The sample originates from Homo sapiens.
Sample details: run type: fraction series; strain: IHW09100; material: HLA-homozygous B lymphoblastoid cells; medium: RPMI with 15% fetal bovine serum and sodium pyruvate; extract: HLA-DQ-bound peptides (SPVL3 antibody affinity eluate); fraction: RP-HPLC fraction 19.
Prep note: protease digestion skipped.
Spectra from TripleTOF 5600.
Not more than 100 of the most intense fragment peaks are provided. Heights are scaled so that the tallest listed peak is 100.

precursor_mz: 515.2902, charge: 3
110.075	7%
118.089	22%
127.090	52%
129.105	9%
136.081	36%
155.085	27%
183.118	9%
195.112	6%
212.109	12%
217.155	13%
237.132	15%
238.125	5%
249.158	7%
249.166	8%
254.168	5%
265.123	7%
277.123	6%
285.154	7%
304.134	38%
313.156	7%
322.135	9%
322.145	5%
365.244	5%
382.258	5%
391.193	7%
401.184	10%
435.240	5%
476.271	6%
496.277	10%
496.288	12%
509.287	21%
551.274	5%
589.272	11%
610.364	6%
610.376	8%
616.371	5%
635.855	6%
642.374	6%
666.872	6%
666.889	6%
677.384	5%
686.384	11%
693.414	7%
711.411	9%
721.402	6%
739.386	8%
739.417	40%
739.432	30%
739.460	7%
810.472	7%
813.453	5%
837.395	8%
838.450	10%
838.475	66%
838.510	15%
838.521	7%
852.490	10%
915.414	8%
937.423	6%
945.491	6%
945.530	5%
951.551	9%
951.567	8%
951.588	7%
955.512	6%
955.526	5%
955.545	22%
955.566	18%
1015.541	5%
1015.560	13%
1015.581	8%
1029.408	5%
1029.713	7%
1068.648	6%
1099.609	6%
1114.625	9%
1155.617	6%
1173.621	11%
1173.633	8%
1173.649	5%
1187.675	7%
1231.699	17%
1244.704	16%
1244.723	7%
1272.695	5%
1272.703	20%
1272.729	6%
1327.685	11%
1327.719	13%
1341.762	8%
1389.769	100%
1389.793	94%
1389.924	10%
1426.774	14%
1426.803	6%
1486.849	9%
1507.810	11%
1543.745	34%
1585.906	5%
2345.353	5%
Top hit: GPGTYIPRKEVEVV
Match confidence: confident
Modifications: none; Precursor error: +5.3 ppm; Matched intensity: 37%; Cleavages seen: 9 of 13; From protein: Major vault protein (MVP, Q14764); Protein positions: 147-160; Protein's organism: Homo sapiens; Measured neutral mass: 1542.849 Da
Fragment ions: y1 118.089, a2 127.090, b2 155.085, b3 212.109, y2 217.155, a4 285.154, internal GTY-H2O 304.134, b4 313.156, internal GTY 322.145, internal PRK 382.258, y13+++ 496.288, prec-H2O+++ 509.287, internal PRKEV 610.376, y10++ 616.371, y11++ 666.872, y12-H2O++ 686.384, internal PRKEVE 739.417, y8 955.566, y9 1068.648, b10 1099.609, y10 1231.699, b12 1327.685, y12 1389.769, b13 1426.774, y13 1486.849